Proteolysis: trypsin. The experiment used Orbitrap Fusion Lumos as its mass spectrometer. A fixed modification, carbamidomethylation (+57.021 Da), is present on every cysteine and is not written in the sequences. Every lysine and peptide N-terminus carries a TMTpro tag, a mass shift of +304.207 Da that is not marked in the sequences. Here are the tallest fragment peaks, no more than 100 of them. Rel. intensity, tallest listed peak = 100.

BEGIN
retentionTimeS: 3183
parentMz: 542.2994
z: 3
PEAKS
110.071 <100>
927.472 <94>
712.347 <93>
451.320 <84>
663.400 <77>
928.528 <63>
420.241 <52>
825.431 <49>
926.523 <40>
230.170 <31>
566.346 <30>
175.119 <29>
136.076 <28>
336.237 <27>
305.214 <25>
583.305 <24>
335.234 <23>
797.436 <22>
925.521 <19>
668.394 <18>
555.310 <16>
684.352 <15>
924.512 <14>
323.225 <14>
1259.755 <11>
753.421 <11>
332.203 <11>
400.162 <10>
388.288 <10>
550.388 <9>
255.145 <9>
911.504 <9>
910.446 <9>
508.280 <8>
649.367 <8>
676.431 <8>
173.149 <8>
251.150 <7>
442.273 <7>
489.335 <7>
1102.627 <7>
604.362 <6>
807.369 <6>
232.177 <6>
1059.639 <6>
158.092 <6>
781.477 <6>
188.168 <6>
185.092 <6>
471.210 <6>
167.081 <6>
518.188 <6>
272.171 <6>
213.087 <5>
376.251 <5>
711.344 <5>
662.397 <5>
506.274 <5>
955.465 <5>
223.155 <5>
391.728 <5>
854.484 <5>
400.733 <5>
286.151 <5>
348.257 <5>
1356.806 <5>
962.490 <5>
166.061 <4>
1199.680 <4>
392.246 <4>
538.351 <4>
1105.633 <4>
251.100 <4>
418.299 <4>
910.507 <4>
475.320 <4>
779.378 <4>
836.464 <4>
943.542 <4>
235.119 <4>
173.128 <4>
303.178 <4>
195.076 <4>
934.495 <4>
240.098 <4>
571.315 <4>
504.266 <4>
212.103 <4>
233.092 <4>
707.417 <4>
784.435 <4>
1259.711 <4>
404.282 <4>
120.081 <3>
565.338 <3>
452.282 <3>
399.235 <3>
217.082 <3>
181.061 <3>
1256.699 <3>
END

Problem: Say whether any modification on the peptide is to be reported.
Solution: Reportable modification: yes; deamidation on N1.

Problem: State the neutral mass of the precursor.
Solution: Result 1623.876 Da; calc: (m/z − 1.00728) × 3.

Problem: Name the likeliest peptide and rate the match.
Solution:
* N[Deamidated]YELHPDK: almost certain

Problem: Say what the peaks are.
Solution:
y1 451.32
y2 566.35
y3 663.40
y3++ 332.20
y4++ 400.73
b1 420.24
b2 583.31
b3 712.35
b4 825.43
b5 962.49
y4-H2O++ 391.73
a1 392.25
a2 555.31
a3 684.35
a4 797.44
a5 934.50
int. PD-CO 185.09
int. PD 213.09
int. LH-CO 223.16
int. HP 235.12
int. LH 251.15
Imm-H 110.07
Imm-Y 136.08
cleaved tag 305.21

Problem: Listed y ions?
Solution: y1, y2, y3 and y4.

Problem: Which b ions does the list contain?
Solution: b1, b2, b3, b4 and b5.